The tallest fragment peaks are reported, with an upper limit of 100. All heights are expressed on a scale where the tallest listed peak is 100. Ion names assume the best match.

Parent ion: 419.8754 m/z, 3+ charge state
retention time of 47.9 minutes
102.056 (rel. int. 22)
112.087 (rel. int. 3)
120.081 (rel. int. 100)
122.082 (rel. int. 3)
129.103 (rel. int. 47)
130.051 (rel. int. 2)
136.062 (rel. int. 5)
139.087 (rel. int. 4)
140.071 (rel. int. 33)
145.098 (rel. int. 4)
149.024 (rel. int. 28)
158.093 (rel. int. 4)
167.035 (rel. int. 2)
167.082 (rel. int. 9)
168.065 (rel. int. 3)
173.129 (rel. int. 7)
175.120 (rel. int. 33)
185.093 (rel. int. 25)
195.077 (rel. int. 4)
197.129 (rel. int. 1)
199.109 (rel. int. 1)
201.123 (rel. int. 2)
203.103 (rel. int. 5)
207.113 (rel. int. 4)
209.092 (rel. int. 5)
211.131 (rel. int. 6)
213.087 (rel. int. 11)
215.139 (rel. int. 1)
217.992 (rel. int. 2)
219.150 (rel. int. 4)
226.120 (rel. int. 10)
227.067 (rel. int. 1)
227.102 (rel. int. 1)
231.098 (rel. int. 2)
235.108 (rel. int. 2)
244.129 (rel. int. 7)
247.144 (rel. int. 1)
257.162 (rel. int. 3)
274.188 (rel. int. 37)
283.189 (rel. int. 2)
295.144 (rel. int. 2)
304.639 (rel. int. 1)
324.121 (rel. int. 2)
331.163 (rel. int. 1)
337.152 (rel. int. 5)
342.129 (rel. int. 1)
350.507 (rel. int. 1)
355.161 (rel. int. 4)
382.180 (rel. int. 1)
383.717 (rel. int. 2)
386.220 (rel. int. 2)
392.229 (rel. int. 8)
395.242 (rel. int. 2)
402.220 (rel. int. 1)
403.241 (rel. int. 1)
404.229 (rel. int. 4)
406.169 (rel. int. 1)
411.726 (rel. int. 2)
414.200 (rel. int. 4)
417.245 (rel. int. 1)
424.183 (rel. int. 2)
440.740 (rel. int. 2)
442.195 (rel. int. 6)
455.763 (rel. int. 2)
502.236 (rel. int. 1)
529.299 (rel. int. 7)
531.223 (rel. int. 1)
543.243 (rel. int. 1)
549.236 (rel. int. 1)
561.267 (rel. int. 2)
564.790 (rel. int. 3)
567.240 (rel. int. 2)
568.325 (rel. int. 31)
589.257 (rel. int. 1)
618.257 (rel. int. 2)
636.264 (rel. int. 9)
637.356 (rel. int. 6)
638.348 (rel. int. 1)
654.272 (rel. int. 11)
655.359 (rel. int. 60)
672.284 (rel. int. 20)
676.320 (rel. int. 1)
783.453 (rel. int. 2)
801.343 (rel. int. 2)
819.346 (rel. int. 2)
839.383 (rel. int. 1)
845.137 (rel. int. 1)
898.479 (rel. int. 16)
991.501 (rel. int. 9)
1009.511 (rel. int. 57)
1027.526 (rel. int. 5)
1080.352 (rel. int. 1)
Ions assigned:
y1 +R	175.120
y2 +V	274.188
y3²⁺ +F	211.131
y4 +F	568.325
y5 +S	655.359
y6 +K	783.453
y6²⁺	392.229
y7 +D	898.479
y8 +E	1027.526
y9²⁺ +T	564.790
b2 +ET	231.098
y1-NH3	158.093
y2-NH3	257.162
y3-NH3	404.229
y6-NH3²⁺	383.717
y7-H2O²⁺	440.740
y8-H2O	1009.511
b2-H2O	213.087
b3-H2O	342.129
b6-H2O	672.284
b7-H2O	819.346
a1	102.056
a2	203.103
precursor-NH3³⁺	414.200
int(SF-CO)	207.113
int(FV-CO)	219.150
int(SF)	235.108
int(DK)	244.129
int(FV)	247.144
int(FF)	295.144
int(DKS)	331.163
int(SFF)	382.180
immonium R-NH3	112.087
immonium F	120.081
Peptide candidates:
- ETEDKSFFVR [very strong]
Modifications: none | Calculated monoisotopic mass: 1256.6037 Da | Error: +0.5 ppm | Explained intensity: 61% | Source protein: Protein TASOR 2 (TASOR2, Q5VWN6) | Protein's organism: Homo sapiens | Observed mass: 1256.604 Da | Residues the ladder does not order: none

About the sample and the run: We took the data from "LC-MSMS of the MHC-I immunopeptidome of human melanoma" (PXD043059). Sample source (organism): Homo sapiens. Experimental condition: extract: MHC class I immunoprecipitated peptides. Data were acquired on peptides that had not been treated with a protease. These spectra were measured on orbitrap.